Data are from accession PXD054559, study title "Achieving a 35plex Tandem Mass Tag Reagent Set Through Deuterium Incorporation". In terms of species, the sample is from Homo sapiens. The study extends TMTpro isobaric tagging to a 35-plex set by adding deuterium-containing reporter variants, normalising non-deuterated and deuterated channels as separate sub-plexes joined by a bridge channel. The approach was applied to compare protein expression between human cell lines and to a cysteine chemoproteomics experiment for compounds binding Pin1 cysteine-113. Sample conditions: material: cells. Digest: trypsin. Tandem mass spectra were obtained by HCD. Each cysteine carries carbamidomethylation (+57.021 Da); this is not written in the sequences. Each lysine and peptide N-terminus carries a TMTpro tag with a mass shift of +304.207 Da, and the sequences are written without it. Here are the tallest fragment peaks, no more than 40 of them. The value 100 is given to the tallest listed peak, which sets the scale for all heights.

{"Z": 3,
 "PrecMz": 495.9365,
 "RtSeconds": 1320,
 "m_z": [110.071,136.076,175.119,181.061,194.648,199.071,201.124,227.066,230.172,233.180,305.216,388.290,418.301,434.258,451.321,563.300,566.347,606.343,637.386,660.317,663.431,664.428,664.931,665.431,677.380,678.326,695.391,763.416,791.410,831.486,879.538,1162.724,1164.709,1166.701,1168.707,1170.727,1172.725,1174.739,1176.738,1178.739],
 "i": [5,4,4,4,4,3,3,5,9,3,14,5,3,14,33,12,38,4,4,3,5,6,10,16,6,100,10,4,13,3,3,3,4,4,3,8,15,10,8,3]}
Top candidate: EEDLEDK
ID confidence: 99%
Modified residues: only the fixed ones
Formula: C51[13C]14H106N10[15N]4O24
Theoretical neutral mass: 1484.7855 Da
Error: +1.4 ppm
Intensity explained: 61%
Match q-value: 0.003
Protein match: Heat shock protein 105 kDa (HSPH1, Q92598)
Precursor neutral mass: 1484.788 Da
Order taken from the database: none
Fragment matches:
b3 678.326
y2 566.347
y1 451.321
intact tag 305.216
b1 434.258
b4 791.410
b2 563.300
y3 695.391
y3-H2O 677.380
a4 763.416
b3-H2O 660.317